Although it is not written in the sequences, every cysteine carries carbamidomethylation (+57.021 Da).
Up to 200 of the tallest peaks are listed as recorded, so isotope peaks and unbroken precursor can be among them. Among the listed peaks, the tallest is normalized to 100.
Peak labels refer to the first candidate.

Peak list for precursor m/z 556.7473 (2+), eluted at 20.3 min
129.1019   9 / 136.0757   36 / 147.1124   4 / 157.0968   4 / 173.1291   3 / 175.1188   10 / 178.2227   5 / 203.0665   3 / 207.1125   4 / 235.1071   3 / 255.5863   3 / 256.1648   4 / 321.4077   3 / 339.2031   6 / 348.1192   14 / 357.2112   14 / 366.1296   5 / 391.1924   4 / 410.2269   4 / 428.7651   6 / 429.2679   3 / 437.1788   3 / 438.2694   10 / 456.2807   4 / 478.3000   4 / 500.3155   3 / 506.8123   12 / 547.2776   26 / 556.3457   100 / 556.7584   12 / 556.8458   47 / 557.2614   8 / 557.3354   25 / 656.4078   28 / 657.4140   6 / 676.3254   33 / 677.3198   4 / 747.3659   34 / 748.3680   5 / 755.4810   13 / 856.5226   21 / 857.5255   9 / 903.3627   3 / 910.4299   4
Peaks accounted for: 175.1188: y1; 391.1924: y3; 547.2776: y5; 676.3254: y6; 747.3659: y7; 910.4299: y8; 203.0665: b2; 366.1296: b3; 348.1192: b3-H2O; 129.1019: internal GV-CO; 157.0968: internal GV; 207.1125: internal YA-CO; 235.1071: internal YA; 136.0757: imm. Y; 748.3680: y7 13C
Best hit: DSYAEGVTDR - almost certain, 99%
Mass error: +1.7 ppm
Intensity explained: 35%
Cleavages seen: 6 of 9
Cleavage: one end was not made by the enzyme
Residues the ladder does not order: D1-S2, G6-V7, T8-D9

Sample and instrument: Sample details: run type: standard; material: synthetic tryptic peptide pool. The fragmentation method was HCD, and the measurements were made on Orbitrap Fusion ETD. Origin: chemical peptide synthesis.